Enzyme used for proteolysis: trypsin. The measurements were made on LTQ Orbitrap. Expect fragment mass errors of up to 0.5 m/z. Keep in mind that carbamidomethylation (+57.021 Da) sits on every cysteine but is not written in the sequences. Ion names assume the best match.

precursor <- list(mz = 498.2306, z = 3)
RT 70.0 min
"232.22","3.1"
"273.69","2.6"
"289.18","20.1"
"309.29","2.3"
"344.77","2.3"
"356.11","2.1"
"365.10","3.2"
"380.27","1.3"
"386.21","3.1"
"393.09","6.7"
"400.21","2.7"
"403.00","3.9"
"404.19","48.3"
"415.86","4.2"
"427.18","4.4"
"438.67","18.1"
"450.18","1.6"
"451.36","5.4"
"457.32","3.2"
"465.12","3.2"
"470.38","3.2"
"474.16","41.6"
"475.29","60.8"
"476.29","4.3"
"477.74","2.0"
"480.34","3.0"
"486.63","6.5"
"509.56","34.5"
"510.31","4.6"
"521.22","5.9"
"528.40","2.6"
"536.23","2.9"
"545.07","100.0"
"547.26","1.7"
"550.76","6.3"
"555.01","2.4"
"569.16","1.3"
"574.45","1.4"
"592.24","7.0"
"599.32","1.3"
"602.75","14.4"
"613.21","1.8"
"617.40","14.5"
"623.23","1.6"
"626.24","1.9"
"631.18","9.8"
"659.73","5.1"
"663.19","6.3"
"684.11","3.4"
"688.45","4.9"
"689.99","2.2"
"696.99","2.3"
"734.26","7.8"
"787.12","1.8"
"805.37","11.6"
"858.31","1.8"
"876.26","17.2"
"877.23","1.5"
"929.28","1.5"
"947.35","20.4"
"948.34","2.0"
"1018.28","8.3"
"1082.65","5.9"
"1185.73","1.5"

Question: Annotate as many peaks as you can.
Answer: y_2 (232.22), y_6++ (273.69), y_3 (289.18), y_7++ (309.29), y_8++ (344.77), y_4-H2O (386.21), y_4 (404.19), y_10++ (415.86), b_11++ (438.67), y_11++ (451.36), y_5-H2O (457.32), b_12++ (474.16), y_5 (475.29), y_5 M+1 (476.29), b_13++ (509.56), b_6 (521.22), b_14++ (545.07), b_7 (592.24), b_15++ (602.75), y_7 (617.40), b_16++ (631.18), b_8 (663.19), y_8 (688.45), b_9 (734.26), b_10 (805.37), b_11 (876.26), b_11 M+1 (877.23), b_12 (947.35), b_12 M+1 (948.34), b_13 (1018.28)

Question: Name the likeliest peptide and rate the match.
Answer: FGGGSDAAAAAAAADGGR
Conf.: 99%

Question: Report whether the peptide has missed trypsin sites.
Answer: Missed cleavages: none.

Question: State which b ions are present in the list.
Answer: b6, b7, b8, b9, b10, b11, b12, b13, b14, b15 and b16.

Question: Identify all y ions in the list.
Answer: y2, y3, y4, y5, y6, y7, y8, y10 and y11.

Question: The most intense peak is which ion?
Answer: The ion b_14++ accounts for m/z 545.07: the first 14 residues (FGGGSDAAAAAAAA), charge 2+.